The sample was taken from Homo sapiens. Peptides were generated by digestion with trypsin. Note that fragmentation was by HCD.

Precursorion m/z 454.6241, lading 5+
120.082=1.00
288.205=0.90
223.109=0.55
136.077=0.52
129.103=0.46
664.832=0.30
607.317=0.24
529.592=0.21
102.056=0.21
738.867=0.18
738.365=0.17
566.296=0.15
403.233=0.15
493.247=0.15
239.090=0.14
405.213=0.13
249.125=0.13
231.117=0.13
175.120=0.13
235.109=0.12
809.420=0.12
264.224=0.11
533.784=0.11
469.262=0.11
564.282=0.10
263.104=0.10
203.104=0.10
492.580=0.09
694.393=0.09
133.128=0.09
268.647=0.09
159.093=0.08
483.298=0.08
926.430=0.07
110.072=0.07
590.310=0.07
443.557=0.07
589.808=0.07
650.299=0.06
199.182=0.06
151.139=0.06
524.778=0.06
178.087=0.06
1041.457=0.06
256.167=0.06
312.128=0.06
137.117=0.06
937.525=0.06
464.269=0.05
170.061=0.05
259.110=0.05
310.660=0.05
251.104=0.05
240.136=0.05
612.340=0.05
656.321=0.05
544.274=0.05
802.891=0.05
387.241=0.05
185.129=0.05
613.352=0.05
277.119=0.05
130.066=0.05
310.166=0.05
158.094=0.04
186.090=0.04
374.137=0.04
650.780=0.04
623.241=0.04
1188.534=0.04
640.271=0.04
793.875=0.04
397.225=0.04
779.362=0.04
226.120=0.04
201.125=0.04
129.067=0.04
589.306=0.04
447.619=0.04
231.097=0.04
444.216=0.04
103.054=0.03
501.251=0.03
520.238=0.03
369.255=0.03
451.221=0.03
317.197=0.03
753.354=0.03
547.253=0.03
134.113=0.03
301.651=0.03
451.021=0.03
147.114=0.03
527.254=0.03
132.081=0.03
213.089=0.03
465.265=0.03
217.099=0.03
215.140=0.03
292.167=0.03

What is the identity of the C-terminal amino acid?
Arginine, R.

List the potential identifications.
SYKNATEFDFEKDKYDIR (0.99)

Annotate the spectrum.
F immonium (120.082), y2+ (288.205), a2+ (223.109), Y immonium (136.077), y10++ (664.832), y9++ (607.317), E immonium (102.056), y11++ isotope (738.867), y11++ (738.365), y4+ (566.296), y3+ (403.233), b4+ (493.247), y6++ (405.213), EF-CO internal (249.125), y1+ (175.120), FD-CO internal (235.109), y6+ (809.420), y8++ (533.784), y7++ (469.262), b5+ (564.282), FD internal (263.104), TE-CO internal (203.104), y11+++ (492.580), y5+ (694.393), y10+++ (443.557), y8-H2O++ (524.778), y7+ (937.525), EF-H2O internal (259.110), b2+ (251.104), y10-NH3++ (656.321), y12++ (802.891), EF internal (277.119), y1-NH3+ (158.094), NA internal (186.090), y12-H2O++ (793.875), TE internal (231.097), parent-NH3^5 (451.221), b5-NH3+ (547.253), parent-H2O^5 (451.021), TE-H2O internal (213.089), YK internal (292.167)

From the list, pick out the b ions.
b2, b4 and b5.

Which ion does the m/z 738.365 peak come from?
Peak m/z 738.365 -> y11++: the last 11 residues (FDFEKDKYDIR), charge 2+.

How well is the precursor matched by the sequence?
The theoretical m/z is 454.6213, which gives an error of +6.3 ppm.